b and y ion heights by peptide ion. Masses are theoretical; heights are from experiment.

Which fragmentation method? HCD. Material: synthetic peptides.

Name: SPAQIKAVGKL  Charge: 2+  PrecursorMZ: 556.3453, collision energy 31
1) 927.599, 61 "y9+"
2) 856.561, 47 "y8+"
3) 852.494, 36 "b9+"
4) 795.472, 57 "b8+"
5) 728.503, 55 "y7+"
6) 696.404, 30 "b7+"
7) 625.367, 13 "b6+"
8) 615.419, 63 "y6+"
9) 512.829, 100 "y10++"
10) 497.272, 28 "b5+"
11) 490.798, 83 "b10++"
12) 487.324, 32 "y5+"
13) 464.303, 37 "y9++"
14) 428.784, 5 "y8++"
15) 416.287, 15 "y4+"
16) 384.188, 74 "b4+"
17) 317.218, 44 "y3+"
18) 313.187, 7 "b6++"
19) 260.197, 21 "y2+"
20) 256.129, 51 "b3+"
21) 185.092, 75 "b2+"
22) 132.102, 11 "y1+"

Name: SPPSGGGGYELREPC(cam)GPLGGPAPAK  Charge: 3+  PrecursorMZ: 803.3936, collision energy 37
1) 1601.701, 1 "b16+"
2) 1519.805, 2 "y15+"
3) 1406.721, 3 "y14+"
4) 1121.577, 10 "y12+"
5) 1112.544, 25 "y23++"
6) 1064.018, 14 "y22++"
7) 1024.524, 2 "y11+"
8) 1020.502, 10 "y21++"
9) 991.991, 3 "y20++"
10) 963.481, 2 "y19++"
11) 934.970, 2 "y18++"
12) 906.459, 3 "y17++"
13) 864.494, 6 "y10+"
14) 807.472, 4 "y9+"
15) 760.406, 5 "y15++"
16) 597.336, 19 "y7+"
17) 540.314, 11 "y6+"
18) 483.293, 13 "y5+"
19) 483.220, 2 "b6+"
20) 386.240, 5 "y4+"
21) 369.177, 3 "b4+"
22) 315.203, 100 "y3+"
23) 282.145, 7 "b3+"
24) 218.150, 19 "y2+"
25) 185.092, 43 "b2+"
26) 147.113, 23 "y1+"

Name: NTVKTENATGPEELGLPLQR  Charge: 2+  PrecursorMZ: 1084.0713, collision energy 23
1) 1852.976, 5 "y17+"
2) 1724.881, 16 "y16+"
3) 1654.828, 20 "b16+"
4) 1623.834, 12 "y15+"
5) 1494.791, 18 "y14+"
6) 1484.723, 8 "b14+"
7) 1380.748, 16 "y13+"
8) 1371.639, 8 "b13+"
9) 1309.711, 32 "y12+"
10) 1242.596, 6 "b12+"
11) 1208.663, 40 "y11+"
12) 1151.642, 25 "y10+"
13) 1027.050, 2 "y19++"
14) 1016.501, 12 "b10+"
15) 976.526, 17 "y18++"
16) 959.479, 21 "b9+"
17) 926.992, 37 "y17++"
18) 925.547, 11 "y8+"
19) 858.432, 20 "b8+"
20) 796.504, 18 "y7+"
21) 787.394, 14 "b7+"
22) 683.420, 30 "y6+"
23) 673.352, 19 "b6+"
24) 626.398, 8 "y5+"
25) 544.309, 16 "b5+"
26) 513.314, 100 "y4+"
27) 443.261, 7 "b4+"
28) 416.262, 2 "y3+"
29) 315.166, 22 "b3+"
30) 303.178, 8 "y2+"
31) 216.098, 17 "b2+"
32) 175.119, 20 "y1+"